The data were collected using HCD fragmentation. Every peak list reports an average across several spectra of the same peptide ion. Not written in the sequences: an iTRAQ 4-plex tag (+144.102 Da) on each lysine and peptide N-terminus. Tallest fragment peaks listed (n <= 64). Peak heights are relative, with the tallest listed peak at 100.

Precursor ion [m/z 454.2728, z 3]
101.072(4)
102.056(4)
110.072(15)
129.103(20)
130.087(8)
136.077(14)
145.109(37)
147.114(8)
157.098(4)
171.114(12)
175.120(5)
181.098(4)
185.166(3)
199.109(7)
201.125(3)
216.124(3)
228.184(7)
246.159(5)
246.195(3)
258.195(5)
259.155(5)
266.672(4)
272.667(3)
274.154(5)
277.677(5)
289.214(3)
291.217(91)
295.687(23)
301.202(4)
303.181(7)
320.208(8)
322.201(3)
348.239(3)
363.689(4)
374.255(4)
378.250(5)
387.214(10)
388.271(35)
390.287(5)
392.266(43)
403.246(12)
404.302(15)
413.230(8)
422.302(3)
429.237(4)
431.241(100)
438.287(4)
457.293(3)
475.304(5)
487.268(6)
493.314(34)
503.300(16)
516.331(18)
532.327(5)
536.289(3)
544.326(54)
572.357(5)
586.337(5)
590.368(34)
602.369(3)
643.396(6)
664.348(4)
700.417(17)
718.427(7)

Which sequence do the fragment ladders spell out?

Since the precursor at m/z 454.2728 has charge 3+, its neutral mass is 1359.797 Da.

y series from the C-terminal end, starting value H2O + H+ (19.018):
y1 291.217: +272.199 = K(+144.10)
y2 392.266: +101.049 = T
y3 493.314: +101.048 = T
y4 590.368: +97.054 = P
y ion 718.427: +128.059 = tentatively Q, or A + G, order unknown
Subtracting the last y ion from MH+: 642.38 = an unassigned stretch

In the b series, reading runs from the N-terminus and begins at a proton (1.007):
b2 303.181: +302.174 = tentatively A + S, or G + T, after taking off the terminal +144.10, order unknown
b3 431.241: +128.060 = Q
b4 544.326: +113.085 = L/I
b5 643.396: +99.070 = V
b6 700.417: +57.021 = G

Joining the ladders at b 700.417 and y 590.368: 71.03 = A

Reading, N- to C-terminus: [302.174 Da]QLVGAPTTK (unresolved stretches are given as masses). L is written for L/I.

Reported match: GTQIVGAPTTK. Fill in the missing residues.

The gap of 302.174 is (itraq4)-GT, calculated 302.171.
The peptide's calculated mass is 1359.797 Da.

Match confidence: 99%
Marked peaks: 431.241 b_3+, 291.217 y_1+, 544.326 b_4+, 392.266 y_2+, 145.109 cleaved tag, 590.368 y_4+, 493.314 y_3+, 295.687 y_4++, 129.103 internal VG-CO, 516.331 a_4+, 700.417 b_6+, 403.246 a_3+, 171.114 internal PT-CO, 413.230 b_3-H2O+, 718.427 y_6+, 303.181 b_2+, 199.109 internal PT, 643.396 b_5+, 572.357 y_4-H2O+, 475.304 y_3-H2O+, 157.098 internal VG, 374.255 y_2-H2O+, 101.072 imm. Q, 181.098 internal PT-H2O, 322.201 y_5-H2O++